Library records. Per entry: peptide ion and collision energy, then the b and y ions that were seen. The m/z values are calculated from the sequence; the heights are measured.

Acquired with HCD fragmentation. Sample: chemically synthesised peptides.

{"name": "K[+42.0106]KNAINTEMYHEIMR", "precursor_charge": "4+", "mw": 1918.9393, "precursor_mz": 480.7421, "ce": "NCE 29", "peaks": [[175.1190,15,"y1"],[242.6475,9,"b4++"],[299.2078,5,"b2"],[306.1594,11,"y2"],[343.1761,26,"y5++"],[413.2507,11,"b3"],[419.2435,15,"y3"],[424.7078,21,"y6++"],[484.2878,100,"b4"],[490.2281,30,"y7++"],[548.2861,27,"y4"],[554.7493,24,"y8++"],[597.3719,13,"b5"],[605.2732,47,"y9++"],[662.2947,68,"y10++"],[685.3450,43,"y5"],[711.4148,3,"b6"],[848.4083,37,"y6"],[979.4488,22,"y7"],[1108.4915,12,"y8"]]}

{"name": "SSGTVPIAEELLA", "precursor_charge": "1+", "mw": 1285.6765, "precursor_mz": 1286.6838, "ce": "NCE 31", "peaks": [[175.0713,7,"b2"],[203.1390,5,"y2"],[333.1405,46,"b4"],[432.2089,56,"b5"],[529.2617,21,"b6"],[642.3457,30,"b7"],[713.3828,24,"b8"],[842.4254,16,"b9"],[855.4822,100,"y8"],[971.4680,46,"b10"],[1084.5521,28,"b11"],[1197.6361,9,"b12"]]}

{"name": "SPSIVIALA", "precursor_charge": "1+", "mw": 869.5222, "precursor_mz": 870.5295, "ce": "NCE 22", "peaks": [[385.2082,7,"b4"],[387.2602,1,"y4"],[484.2766,38,"b5"],[486.3286,4,"y5"],[597.3607,50,"b6"],[668.3978,87,"b7"],[781.4818,100,"b8"]]}

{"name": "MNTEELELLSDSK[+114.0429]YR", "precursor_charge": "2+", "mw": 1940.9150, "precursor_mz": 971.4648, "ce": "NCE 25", "peaks": [[175.1190,6,"y1"],[246.0907,11,"b2"],[338.1823,7,"y2"],[347.1384,7,"b3"],[476.1810,7,"b4"],[580.3202,6,"y3"],[605.2236,13,"b5"],[667.3522,21,"y4"],[718.3076,13,"b6"],[782.3792,24,"y5"],[847.3502,21,"b7"],[848.9230,11,"y13++"],[869.4112,100,"y6"],[905.9445,6,"y14++"],[960.4343,24,"b8"],[982.4952,80,"y7"],[1073.5183,12,"b9"],[1095.5793,59,"y8"],[1160.5504,4,"b10"],[1224.6219,49,"y9"],[1337.7059,31,"y10"],[1466.7485,16,"y11"],[1595.7911,4,"y12"],[1696.8389,3,"y13"]]}

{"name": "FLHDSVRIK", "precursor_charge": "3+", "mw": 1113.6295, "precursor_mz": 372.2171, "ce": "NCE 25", "peaks": [[147.1128,3,"y1"],[261.1598,4,"b2"],[301.7029,6,"y5++"],[359.2163,6,"y6++"],[398.2187,2,"b3"],[416.2980,3,"y3"],[427.7458,100,"y7++"],[484.2878,24,"y8++"],[515.3664,2,"y4"],[602.3984,8,"y5"],[717.4254,14,"y6"]]}

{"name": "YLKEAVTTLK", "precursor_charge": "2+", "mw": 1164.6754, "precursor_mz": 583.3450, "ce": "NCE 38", "peaks": [[147.1128,77,"y1"],[260.1969,35,"y2"],[277.1547,8,"b2"],[361.2445,33,"y3"],[445.2713,27,"y8++"],[462.2922,51,"y4"],[534.2922,14,"b4"],[561.3607,18,"y5"],[605.3293,9,"b5"],[632.3978,50,"y6"],[704.3978,8,"b6"],[761.4404,100,"y7"],[889.5353,77,"y8"],[1002.6194,8,"y9"]]}